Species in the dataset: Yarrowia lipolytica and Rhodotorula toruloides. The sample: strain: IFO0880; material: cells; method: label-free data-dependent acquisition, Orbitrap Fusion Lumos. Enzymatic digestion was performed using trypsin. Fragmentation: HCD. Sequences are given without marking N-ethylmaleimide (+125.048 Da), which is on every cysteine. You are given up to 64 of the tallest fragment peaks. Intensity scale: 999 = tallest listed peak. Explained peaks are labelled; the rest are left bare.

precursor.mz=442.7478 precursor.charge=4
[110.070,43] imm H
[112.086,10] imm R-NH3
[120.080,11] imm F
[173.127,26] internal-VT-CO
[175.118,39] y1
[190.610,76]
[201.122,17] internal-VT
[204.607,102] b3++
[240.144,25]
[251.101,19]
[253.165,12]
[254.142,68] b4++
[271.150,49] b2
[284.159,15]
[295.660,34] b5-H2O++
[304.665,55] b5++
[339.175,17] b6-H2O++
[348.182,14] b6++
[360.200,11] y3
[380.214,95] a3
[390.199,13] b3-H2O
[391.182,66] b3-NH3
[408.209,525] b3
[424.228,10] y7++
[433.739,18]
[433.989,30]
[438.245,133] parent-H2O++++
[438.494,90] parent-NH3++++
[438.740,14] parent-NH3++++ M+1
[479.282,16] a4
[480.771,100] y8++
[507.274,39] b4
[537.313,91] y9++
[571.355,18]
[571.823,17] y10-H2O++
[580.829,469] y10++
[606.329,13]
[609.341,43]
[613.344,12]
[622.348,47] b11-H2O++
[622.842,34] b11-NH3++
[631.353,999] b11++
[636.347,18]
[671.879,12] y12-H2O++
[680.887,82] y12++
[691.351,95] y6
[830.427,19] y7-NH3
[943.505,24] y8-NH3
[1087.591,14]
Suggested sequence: RNHVTSIIRPSFANR
Probability: 99%
Alternatives: none in contention
Precursor error: -1.8 ppm
Cleavages seen: 11 of 14
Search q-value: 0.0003
Neutral mass: 1766.962 Da
Residues whose order the peaks leave open: R1-N2, P10-S11, A13-N14